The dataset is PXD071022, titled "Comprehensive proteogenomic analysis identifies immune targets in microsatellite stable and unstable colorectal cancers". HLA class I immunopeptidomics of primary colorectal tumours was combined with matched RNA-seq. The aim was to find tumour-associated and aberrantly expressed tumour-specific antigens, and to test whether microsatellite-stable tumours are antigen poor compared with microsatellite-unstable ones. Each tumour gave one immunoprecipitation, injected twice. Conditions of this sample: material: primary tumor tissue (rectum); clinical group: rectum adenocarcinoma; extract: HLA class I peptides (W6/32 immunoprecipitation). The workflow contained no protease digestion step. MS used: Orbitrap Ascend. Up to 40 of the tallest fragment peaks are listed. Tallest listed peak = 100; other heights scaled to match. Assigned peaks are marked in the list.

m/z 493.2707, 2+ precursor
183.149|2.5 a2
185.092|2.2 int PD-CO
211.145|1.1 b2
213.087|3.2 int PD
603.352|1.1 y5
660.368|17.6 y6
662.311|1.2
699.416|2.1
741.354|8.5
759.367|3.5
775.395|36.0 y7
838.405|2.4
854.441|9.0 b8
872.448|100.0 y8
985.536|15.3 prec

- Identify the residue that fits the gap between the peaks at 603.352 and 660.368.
  For a gap of 57.016, the match is glycine (G), with residue mass 57.021.

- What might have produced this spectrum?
    LPDGSRVEL, 98%

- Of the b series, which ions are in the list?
  b2 and b8.